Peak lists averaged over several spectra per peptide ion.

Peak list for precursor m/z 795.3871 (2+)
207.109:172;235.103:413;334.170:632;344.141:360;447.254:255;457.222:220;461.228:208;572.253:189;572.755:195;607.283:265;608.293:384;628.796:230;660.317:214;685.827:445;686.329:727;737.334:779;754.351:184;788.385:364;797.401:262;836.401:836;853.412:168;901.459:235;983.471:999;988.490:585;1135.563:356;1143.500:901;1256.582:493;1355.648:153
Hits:
- AYVLC(cam)FVEFENAK, firm, 99%
Elemental formula: C74H108N16O21S | Theoretical neutral mass: 1588.7596 Da | Explained intensity: 66% | Cleavages seen: 8 of 12 | Order taken from the database: A1-Y2, E10-K13
Matched peaks: 207.109 a2, 235.103 b2, 334.170 b3, 447.254 b4, 461.228 y4, 572.253 y9++, 572.755 y9++ M+1, 607.283 b5, 608.293 y5, 628.796 y10++, 737.334 y6, 754.351 b6, 836.401 y7, 853.412 b7, 983.471 y8, 1143.500 y9, 1256.582 y10, 1355.648 y11

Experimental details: Organism of origin: Zea mays. Fragmentation mode: CID.